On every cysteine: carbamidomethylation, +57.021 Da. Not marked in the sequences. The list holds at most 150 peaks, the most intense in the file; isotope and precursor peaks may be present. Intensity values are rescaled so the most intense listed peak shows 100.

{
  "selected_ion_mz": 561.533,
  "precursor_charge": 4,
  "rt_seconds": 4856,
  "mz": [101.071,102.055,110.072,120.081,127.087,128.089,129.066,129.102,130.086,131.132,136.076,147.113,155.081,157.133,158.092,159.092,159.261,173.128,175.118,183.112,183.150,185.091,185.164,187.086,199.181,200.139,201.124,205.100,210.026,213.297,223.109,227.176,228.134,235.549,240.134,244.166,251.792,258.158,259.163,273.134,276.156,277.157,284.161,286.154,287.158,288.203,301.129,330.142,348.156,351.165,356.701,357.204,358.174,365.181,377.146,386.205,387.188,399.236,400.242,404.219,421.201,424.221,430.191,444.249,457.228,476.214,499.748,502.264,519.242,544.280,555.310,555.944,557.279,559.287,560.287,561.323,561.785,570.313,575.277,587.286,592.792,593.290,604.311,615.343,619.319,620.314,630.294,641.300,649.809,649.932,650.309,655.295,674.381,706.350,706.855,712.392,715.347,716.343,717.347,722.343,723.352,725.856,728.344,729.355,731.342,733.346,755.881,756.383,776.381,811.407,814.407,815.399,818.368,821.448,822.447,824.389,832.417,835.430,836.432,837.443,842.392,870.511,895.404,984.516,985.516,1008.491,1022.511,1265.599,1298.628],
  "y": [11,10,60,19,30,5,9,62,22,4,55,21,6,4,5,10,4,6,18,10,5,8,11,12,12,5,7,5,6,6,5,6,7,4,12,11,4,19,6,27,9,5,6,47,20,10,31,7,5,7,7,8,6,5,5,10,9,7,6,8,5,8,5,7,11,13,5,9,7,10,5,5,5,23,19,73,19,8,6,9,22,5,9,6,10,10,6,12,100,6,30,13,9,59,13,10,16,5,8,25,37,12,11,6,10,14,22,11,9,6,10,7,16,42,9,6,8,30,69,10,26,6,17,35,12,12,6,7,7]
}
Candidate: EKPSYQVINWRPPEDQEK
Match confidence: 99%
Bonds covered: 10 of 17
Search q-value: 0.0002
Observed mass: 2242.103 Da
Order not shown by the fragments: E1-Q6, P12-E14
Fragment assignments:
  101.071 imm Q
  102.055 a1
  129.102 y1-H2O
  130.086 y1-NH3
  136.076 imm Y
  147.113 y1
  159.092 imm W
  240.134 b2-H2O
  276.156 y2
  348.156 internal PSY
  358.174 b6-H2O++
  386.205 y3-H2O
  387.188 y3-NH3
  404.219 y3
  424.221 b4-H2O
  457.228 internal NWR
  476.214 internal PSYQ
  499.748 y8++
  519.242 y4
  557.279 p-NH3++++
  570.313 internal INWR
  587.286 b5-H2O
  592.792 y9++
  593.290 y9++ 13C
  641.300 y10-NH3++
  649.809 y10++
  650.309 y10++ 13C
  706.350 y11++
  706.855 y11++ 13C
  715.347 b6-H2O
  733.346 b6
  755.881 y12++
  756.383 y12++ 13C
  811.407 y13-NH3++
  814.407 b7-H2O
  815.399 b7-NH3
  824.389 y7-H2O
  832.417 b7
  842.392 y7
  1298.628 y10
Looks chimeric with: VWIYPEGTR, 2+, precursor 560.79. Ions: y1 175.118, b2 286.154, b3 399.236, y5 559.287, y6 722.343, y7 835.430

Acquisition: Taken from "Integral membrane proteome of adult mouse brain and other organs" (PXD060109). The analysed material came from Mus musculus. Recorded for this sample: genotype: wild type; material: kidney; extract: integral membrane fraction (carbonate-extracted); time: adult. The proteins were cleaved with trypsin.